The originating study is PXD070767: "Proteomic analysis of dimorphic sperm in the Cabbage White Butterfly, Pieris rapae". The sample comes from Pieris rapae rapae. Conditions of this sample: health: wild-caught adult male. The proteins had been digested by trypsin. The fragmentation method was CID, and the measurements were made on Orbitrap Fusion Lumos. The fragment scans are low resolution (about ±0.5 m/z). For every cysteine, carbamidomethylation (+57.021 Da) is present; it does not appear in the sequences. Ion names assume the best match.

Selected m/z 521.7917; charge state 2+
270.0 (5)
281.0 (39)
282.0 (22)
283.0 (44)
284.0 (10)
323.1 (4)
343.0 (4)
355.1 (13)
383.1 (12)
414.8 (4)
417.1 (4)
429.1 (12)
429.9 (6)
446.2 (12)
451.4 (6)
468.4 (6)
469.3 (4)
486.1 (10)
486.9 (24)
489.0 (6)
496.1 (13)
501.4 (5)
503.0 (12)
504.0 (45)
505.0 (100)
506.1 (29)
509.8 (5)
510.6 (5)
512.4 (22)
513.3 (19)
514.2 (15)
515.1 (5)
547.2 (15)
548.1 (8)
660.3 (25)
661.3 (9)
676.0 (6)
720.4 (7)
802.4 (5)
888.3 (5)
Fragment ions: 446.2 y4; 547.2 y5; 660.3 y6; 888.3 y8; 270.0 b3; 383.1 b4; 496.1 b5; 429.1 y4-17; 355.1 a4; 661.3 y6+i
Interpretation: GPDIITGELK, probability 99%
Calculated mass: 1041.5706 Da | Precursor mass error: -1.7 ppm | Share of listed intensity explained: 20% | Cleavages seen: 5 of 9 | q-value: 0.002 | Measured neutral mass: 1041.569 Da | Order not shown by the fragments: G1-P2, G7-K10